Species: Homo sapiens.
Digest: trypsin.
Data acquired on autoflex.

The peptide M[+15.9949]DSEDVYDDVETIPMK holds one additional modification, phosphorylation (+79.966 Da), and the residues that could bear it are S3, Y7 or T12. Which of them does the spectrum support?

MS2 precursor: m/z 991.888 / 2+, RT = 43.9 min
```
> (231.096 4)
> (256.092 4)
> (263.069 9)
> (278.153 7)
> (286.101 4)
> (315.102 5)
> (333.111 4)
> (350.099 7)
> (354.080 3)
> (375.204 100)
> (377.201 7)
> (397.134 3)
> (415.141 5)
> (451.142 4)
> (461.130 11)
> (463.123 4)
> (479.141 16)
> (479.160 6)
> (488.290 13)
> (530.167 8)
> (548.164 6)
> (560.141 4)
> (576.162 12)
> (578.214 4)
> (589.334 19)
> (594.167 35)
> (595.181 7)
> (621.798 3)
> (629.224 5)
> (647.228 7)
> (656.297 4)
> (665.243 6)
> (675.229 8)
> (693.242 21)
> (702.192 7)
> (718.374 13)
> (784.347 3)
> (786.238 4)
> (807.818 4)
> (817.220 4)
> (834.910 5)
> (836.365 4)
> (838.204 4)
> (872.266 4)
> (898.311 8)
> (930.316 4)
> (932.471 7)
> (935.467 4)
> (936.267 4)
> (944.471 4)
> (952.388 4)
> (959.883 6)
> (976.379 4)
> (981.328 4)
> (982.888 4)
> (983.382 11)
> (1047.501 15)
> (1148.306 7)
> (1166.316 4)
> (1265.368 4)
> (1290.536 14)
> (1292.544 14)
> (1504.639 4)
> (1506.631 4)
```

The site is Y7, and the peptide is written M[+15.9949]DSEDVY[+79.9663]DDVETIPMK. When tested against b4 at 479.141, b5 at 594.167 and b6 at 693.242, the placement at Y7 holds and the placement at S3 does not. Placement on Y7 fits y5 at 589.334, y6 at 718.374 and y9 at 1047.501; placement on T12 does not.

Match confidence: 99%
Interpreted peaks:
231.096,int ET
263.069,b2
278.153,y2
286.101,b3-CH4SO
350.099,b3
375.204,y3
415.141,b4-CH4SO
461.130,b4-H2O
479.141,b4
488.290,y4
530.167,b5-CH4SO
576.162,b5-H2O
589.334,y5
594.167,b5
665.243,a6
675.229,b6-H2O
693.242,b6
718.374,y6
872.266,b7-CH4SO
932.471,y8
936.267,b7
959.883,p-CH4SO^2+
982.888,p-H2O^2+
983.382,p-NH3^2+
1047.501,y9
1148.306,b9-H2O
1166.316,b9
1265.368,b10
1290.536,y10
1504.639,y12